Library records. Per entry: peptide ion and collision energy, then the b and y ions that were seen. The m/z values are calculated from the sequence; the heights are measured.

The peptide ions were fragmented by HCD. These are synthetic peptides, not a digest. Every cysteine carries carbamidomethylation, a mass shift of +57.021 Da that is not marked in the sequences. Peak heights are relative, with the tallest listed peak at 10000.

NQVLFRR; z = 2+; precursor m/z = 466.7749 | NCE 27
175.119:10000 [y1]
243.109:9902 [b2]
296.190:300 [y4²⁺]
331.220:400 [y2]
342.177:3999 [b3]
345.724:1700 [y5²⁺]
409.753:2400 [y6²⁺]
455.261:900 [b4]
478.288:2100 [y3]
591.373:4399 [y4]
690.441:4399 [y5]
758.431:5098 [b6]

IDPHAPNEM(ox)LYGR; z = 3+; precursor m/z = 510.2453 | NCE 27
175.119:300 [y1]
229.118:3101 [b2]
232.140:1400 [y2]
254.648:200 [y4²⁺]
328.165:800 [y5²⁺]
373.185:200 [b7²⁺]
392.687:300 [y6²⁺]
395.204:4500 [y3]
437.706:600 [b8²⁺]
463.230:300 [b4]
498.234:1100 [y8²⁺]
508.288:4399 [y4]
511.224:1200 [b9²⁺]
533.753:400 [y9²⁺]
534.267:1200 [b5]
567.766:100 [b10²⁺]
602.282:1801 [y10²⁺]
650.809:10000 [y11²⁺]
655.323:1400 [y5]
708.322:1100 [y12²⁺]
745.363:400 [b7]
784.366:500 [y6]
874.405:600 [b8]
898.409:200 [y7]
995.461:1400 [y8]
1021.441:400 [b9]
1066.499:800 [y9]

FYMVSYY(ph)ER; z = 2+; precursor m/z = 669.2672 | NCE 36
175.119:2500 [y1]
304.162:400 [y2]
311.139:6499 [b2]
442.180:700 [b3]
547.191:900 [y3]
710.255:1801 [y4]
797.287:10000 [y5]
896.355:5498 [y6]
1027.396:6299 [y7]
1190.459:500 [y8]

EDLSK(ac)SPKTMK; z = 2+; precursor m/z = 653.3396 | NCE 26
147.113:2400 [y1]
245.077:3999 [b2]
278.153:1200 [y2]
358.161:1300 [b3]
379.201:1600 [y3]
431.247:1000 [y7²⁺]
445.193:600 [b4]
474.763:2900 [y8²⁺]
507.296:400 [y4]
531.305:10000 [y9²⁺]
580.287:200 [b10²⁺]
588.818:2500 [y10²⁺]
604.349:5298 [y5]
615.298:700 [b5]
691.381:8701 [y6]
702.330:700 [b6]
861.486:3701 [y7]
927.478:200 [b8]
948.518:7002 [y8]
1028.526:800 [b9]
1061.602:1000 [y9]
1159.566:1600 [b10]
1176.629:200 [y10]

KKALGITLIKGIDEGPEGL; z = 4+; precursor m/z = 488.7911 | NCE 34
129.102:3101 [b2²⁺]
132.102:9199 [y1]
189.123:10000 [y2]
257.197:800 [b2]
306.216:400 [b6²⁺]
328.234:500 [b3]
356.739:600 [b7²⁺]
413.281:900 [b8²⁺]
441.318:700 [b4]
451.294:400 [b13³⁺]
469.823:400 [b9²⁺]
494.308:500 [b14³⁺]
498.340:800 [b5]
513.315:700 [b15³⁺]
533.871:200 [b10²⁺]
545.666:200 [b16³⁺]
562.382:500 [b11²⁺]
611.424:1600 [b6]
618.924:900 [b12²⁺]
676.437:1801 [b13²⁺]
712.472:700 [b7]
740.958:500 [b14²⁺]
769.469:7900 [b15²⁺]
825.556:800 [b8]
938.640:1000 [b9]

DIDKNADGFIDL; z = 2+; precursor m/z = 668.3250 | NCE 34
132.102:3899 [y1]
229.118:7598 [b2]
247.129:10000 [y2]
344.145:500 [b3]
360.213:600 [y3]
386.677:100 [b7²⁺]
415.188:200 [b8²⁺]
472.240:500 [b4]
586.283:1300 [b5]
657.320:1600 [b6]
772.347:1600 [b7]
829.369:2400 [b8]
976.437:3701 [b9]
992.505:200 [y9]
1089.521:500 [b10]
1107.532:400 [y10]
1204.548:500 [b11]

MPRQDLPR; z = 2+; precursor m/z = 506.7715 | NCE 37
175.119:4399 [y1]
229.101:200 [b2]
272.172:1700 [y2]
314.647:500 [b5²⁺]
385.202:800 [b3]
385.256:6899 [y3]
392.725:700 [y6²⁺]
441.251:1000 [y7²⁺]
500.283:700 [y4]
513.260:300 [b4]
628.287:10000 [b5]
741.371:2400 [b6]
838.424:400 [b7]

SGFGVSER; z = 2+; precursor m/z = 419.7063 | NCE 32
145.061:800 [b2]
175.119:1300 [y1]
292.129:300 [b3]
304.162:300 [y2]
347.680:300 [y6²⁺]
349.151:400 [b4]
391.194:3201 [y3]
490.262:1899 [y4]
547.283:10000 [y5]
694.352:1300 [y6]
751.373:600 [y7]

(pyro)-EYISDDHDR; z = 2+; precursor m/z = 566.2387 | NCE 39
175.119:5298 [y1]
271.620:1200 [y4²⁺]
275.103:600 [b2]
290.146:1801 [y2]
329.133:1000 [y5²⁺]
372.649:2900 [y6²⁺]
388.187:300 [b3]
427.205:8101 [y3]
429.191:400 [y7²⁺]
475.219:200 [b4]
542.232:4299 [y4]
657.259:2700 [y5]
744.291:10000 [y6]
857.375:1100 [y7]